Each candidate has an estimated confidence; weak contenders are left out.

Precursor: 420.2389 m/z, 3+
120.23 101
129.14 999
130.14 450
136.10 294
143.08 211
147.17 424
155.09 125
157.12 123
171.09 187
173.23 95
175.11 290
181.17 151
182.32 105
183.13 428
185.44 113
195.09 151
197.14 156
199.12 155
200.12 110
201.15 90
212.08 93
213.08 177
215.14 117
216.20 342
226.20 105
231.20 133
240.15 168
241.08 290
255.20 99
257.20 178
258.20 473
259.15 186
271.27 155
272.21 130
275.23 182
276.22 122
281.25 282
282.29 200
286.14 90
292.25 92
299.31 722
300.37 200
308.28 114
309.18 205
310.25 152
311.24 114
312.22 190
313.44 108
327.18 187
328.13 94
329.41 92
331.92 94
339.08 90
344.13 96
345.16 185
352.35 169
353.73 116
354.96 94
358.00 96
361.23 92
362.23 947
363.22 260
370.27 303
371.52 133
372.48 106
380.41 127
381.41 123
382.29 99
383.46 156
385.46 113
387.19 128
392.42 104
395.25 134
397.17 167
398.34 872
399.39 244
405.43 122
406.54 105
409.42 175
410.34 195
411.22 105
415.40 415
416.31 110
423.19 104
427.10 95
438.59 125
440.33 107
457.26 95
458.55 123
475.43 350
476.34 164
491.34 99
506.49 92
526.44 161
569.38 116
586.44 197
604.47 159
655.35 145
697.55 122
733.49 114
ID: KAVVQEEISQK [99%]
Modified residues: none | Formula: C54H95N15O19 | Calculated monoisotopic mass: 1257.6929 Da | Precursor mass error: +1.6 ppm | Share of listed intensity explained: 37% | Bonds covered: 8 of 10 | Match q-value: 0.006 | Species: Homo sapiens
Identified fragments: 129.14 y1-H2O | 147.17 y1 | 183.13 b2-NH3 | 257.20 y2-H2O | 258.20 y2-NH3 | 271.27 a3 | 275.23 y2 | 281.25 b3-H2O | 299.31 b3 | 362.23 y3 | 363.22 y3 13C | 398.34 b4 | 399.39 b4 13C | 475.43 y4 | 526.44 b5 | 604.47 y5 | 655.35 b6 | 733.49 y6

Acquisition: The sample derives from Homo sapiens. The sample: material: endomyocardial biopsy, amyloid-rich microdissected area; clinical group: cardiac amyloidosis; extract: S-Trap tryptic digest. enzyme=trypsin. Fragmentation was carried out by HCD, with Orbitrap Fusion as the instrument. Fragment m/z values are accurate only to about 0.5.